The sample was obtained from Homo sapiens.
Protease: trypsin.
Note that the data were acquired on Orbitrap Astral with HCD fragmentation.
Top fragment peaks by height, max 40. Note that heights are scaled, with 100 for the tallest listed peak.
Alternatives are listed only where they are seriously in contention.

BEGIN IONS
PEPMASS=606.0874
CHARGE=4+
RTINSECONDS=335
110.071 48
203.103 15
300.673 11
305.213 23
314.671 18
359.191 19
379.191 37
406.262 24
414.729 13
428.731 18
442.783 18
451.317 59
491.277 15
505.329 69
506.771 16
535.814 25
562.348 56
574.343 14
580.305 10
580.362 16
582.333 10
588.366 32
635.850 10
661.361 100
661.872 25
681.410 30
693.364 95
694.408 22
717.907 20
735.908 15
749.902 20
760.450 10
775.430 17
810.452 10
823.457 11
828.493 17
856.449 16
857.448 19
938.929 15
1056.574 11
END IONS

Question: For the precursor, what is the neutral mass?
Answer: Evaluating 4 × (m/z − 1.00728) gives 2420.320 Da.

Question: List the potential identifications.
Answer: (tmtpro)-M(ox)K(tmtpro)GEAEDILETEK(tmtpro) (confidence 99%)

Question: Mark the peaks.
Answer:
- 693.364: b7^2+
- 451.317: y1
- 562.348: y2-H2O
- 681.410: y3
- 535.814: b4^2+
- 305.213: tag ion
- 749.902: b8^2+
- 442.783: b2^2+
- 580.362: y2
- 810.452: y4
- 635.850: b6^2+

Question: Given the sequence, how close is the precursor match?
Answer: With a calculated m/z of 606.0895, the error comes to -3.5 ppm.

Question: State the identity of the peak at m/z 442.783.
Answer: That's b2^2+ at m/z 442.783, in other words the first 2 residues (MK), charge 2+.

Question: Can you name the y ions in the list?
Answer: y1, y2, y3 and y4.

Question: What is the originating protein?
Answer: Plasminogen receptor (KT) (PLGRKT, Q9HBL7), residues 106 to 118.